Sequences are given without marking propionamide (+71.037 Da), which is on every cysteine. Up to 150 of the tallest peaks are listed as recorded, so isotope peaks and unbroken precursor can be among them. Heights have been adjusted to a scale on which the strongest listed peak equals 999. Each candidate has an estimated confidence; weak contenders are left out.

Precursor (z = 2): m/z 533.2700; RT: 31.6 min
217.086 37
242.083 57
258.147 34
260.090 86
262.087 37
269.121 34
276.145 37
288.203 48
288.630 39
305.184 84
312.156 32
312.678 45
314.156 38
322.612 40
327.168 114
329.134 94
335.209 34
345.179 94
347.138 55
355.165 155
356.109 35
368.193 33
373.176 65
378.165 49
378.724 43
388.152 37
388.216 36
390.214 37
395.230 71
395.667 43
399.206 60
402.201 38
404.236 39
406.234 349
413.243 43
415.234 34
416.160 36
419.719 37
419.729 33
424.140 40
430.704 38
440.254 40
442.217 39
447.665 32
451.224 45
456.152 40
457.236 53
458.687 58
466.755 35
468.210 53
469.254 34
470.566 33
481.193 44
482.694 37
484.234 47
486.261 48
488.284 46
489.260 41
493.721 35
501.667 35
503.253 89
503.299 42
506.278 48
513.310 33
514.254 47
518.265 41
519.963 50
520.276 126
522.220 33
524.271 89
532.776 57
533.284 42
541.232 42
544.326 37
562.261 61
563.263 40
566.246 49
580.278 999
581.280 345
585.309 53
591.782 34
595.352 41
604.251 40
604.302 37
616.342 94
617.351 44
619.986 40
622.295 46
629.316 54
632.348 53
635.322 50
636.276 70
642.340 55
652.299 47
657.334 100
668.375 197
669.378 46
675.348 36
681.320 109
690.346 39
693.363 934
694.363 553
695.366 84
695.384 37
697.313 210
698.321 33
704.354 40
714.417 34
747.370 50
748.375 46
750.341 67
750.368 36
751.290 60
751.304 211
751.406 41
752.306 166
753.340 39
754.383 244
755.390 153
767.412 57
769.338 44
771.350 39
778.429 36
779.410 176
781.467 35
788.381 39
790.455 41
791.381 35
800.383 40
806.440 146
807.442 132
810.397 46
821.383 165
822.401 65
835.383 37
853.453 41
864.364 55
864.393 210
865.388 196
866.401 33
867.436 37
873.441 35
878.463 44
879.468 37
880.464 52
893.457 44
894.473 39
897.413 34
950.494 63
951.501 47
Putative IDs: {"N(+0.98)GSLICTASK": "very high"}
Mods: deamidation on N1; Error: +7.7 ppm; Bonds covered: 6 of 9; From protein: Coronin-1C (CORO1C, Q9ULV4); Location: 185-194
Fragment matches: 305.18 y3, 406.23 y4, 580.28 y5, 693.36 y6, 806.44 y7, 950.49 y9, 260.09 b3, 373.18 b4, 486.26 b5, 388.22 y4-18, 562.26 y5-18, 675.35 y6-18, 466.76 y9-18^2, 242.08 b3-18, 355.17 b4-18, 345.18 a4, 524.27 precursor-18^2, 258.15 GSL internal, 347.14 CTA internal, 563.26 y5-18 isotope, 581.28 y5 isotope, 694.36 y6 isotope, 695.37 y6 2nd isotope, 807.44 y7 isotope, 951.50 y9 isotope

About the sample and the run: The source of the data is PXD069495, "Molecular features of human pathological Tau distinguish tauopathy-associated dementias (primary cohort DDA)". The sample was taken from Homo sapiens. Conditions of this sample: material: cerebral cortex; clinical group: chronic traumatic encephalopathy; extract: sarkosyl-insoluble fraction. Proteolysis was carried out with trypsin. Data were collected on timsTOF Pro.